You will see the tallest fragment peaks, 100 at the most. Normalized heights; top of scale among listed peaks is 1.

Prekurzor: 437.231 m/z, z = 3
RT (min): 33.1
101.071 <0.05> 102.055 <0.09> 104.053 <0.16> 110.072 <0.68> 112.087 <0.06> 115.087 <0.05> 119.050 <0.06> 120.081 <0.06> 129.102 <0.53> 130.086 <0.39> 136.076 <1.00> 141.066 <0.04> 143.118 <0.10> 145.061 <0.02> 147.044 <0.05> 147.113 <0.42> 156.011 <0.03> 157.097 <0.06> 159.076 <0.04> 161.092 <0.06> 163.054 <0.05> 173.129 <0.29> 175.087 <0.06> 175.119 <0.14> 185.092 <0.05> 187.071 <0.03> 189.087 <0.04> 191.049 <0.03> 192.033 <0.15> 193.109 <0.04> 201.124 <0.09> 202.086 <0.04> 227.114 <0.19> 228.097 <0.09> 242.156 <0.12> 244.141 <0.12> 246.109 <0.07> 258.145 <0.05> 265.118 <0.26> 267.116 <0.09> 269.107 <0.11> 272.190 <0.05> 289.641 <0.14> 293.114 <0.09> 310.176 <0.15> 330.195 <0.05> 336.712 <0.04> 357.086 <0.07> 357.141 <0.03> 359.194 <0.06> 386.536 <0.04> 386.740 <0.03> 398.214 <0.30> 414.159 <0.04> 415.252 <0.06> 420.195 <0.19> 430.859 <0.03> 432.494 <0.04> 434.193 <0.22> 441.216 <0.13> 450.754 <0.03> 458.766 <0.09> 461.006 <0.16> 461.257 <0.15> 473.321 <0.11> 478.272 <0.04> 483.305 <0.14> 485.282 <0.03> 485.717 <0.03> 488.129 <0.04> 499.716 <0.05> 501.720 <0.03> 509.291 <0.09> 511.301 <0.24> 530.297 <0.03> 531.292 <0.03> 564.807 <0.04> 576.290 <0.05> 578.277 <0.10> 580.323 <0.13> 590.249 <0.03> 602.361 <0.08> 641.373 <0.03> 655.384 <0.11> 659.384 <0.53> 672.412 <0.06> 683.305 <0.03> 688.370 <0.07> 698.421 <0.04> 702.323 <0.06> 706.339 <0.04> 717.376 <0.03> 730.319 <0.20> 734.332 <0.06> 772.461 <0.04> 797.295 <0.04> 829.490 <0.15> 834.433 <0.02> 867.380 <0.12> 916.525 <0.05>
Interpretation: YETSGIGEARVK
Certainty: almost certain, 99%
Could also be: -
PTMs: none
Elemental formula: C56H92N16O20
Share of listed intensity explained: 40%
Bonds covered: 8 of 11
Source protein: Syntaxin-binding protein 1 (Stxbp1, O08599)
Taxon: Mus musculus
Neutral mass: 1308.671 Da
Residues the ladder does not order: Y1-E2, A9-V11
Interpreted peaks:
y1+	147.113
y4+	473.321
y5+	602.361
y6+	659.384
y6++	330.195
y7+	772.461
y7++	386.740
y8+	829.490
y8++	415.252
y9+	916.525
y9++	458.766
y10++	509.291
b2+	293.114
y1-H2O+	129.102
y1-NH3+	130.086
y6-H2O+	641.373
y11-H2O++	564.807
a2+	265.118
int TSG-H2O	228.097
int TSG	246.109
int SGI	258.145
int TSGI	359.194
E immonium	102.055
R-NH3 immonium	112.087
Y immonium	136.076

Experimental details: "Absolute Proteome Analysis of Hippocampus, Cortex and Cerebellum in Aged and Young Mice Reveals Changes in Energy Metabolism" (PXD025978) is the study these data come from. Sample origin: Mus musculus. Sample details: strain: C57BL/10J; extract: SDS lysate, MED FASP LysC and trypsin digest. The protein sample was treated with trypsin for digestion. Spectra were acquired by HCD fragmentation; the instrument was Q Exactive HF.